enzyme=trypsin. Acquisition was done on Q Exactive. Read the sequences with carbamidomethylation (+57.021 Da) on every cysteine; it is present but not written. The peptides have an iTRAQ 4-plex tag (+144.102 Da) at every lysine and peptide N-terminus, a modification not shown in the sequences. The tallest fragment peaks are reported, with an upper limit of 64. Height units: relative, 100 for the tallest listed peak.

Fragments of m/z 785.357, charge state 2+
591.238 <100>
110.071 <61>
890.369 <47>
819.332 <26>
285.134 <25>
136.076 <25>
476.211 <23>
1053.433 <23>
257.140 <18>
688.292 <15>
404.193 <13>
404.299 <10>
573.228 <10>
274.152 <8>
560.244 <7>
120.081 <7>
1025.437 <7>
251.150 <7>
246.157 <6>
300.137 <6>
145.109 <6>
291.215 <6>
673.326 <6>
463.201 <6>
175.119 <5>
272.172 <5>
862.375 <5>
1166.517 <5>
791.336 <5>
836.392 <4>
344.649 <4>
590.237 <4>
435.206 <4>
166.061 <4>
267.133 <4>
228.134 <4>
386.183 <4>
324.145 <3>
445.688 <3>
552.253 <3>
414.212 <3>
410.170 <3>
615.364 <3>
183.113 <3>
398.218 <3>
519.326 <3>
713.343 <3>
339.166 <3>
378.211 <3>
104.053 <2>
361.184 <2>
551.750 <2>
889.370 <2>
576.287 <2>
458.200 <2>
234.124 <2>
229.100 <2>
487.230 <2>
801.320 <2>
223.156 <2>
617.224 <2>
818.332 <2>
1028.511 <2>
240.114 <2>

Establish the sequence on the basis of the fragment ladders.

For the precursor at m/z 785.357 in charge state 2+, the neutral mass is 1568.699 Da.

b ions, from the N-terminus, starting at a proton (1.007):
b1 274.152: +273.145 = E with the terminal +144.10
b2 361.184: +87.032 = S
b3 476.211: +115.027 = D
b4 591.238: +115.027 = D
b5 688.292: +97.054 = P
b6 819.332: +131.040 = M
b7 890.369: +71.037 = A
b8 1053.433: +163.064 = Y
b9 1166.517: +113.084 = L/I
MH+ - H2O - last b ion: 385.18 = unidentified residues

Together the steps give ESDDPMAYL{385.18}, with each open stretch written as its mass. L = Leu or Ile.

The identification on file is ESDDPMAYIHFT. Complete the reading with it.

- HFT: calculated 385.175, observed 385.18
Total: 1568.694 Da calculated, 1568.699 Da from the precursor.

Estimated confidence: near certain
Matched peaks: 591.238 is b4, 110.071 is imm H, 890.369 is b7, 819.332 is b6, 285.134 is internal HF, 136.076 is imm Y, 476.211 is b3, 1053.433 is b8, 257.140 is internal HF-CO, 688.292 is b5, 404.193 is y3, 573.228 is b4-H2O, 274.152 is b1, 120.081 is imm F, 1025.437 is a8, 251.150 is internal IH, 246.157 is a1, 300.137 is internal PMA, 145.109 is cleaved tag, 463.201 is internal PMAY, 862.375 is a7, 1166.517 is b9, 791.336 is a6, 267.133 is y2, 386.183 is y3-H2O, 414.212 is internal YIH, 398.218 is internal IHF, 713.343 is internal PMAYIH, 104.053 is imm M, 361.184 is b2, 576.287 is internal PMAYI, 458.200 is b3-H2O, 229.100 is internal PM, 801.320 is b6-H2O, 223.156 is internal IH-CO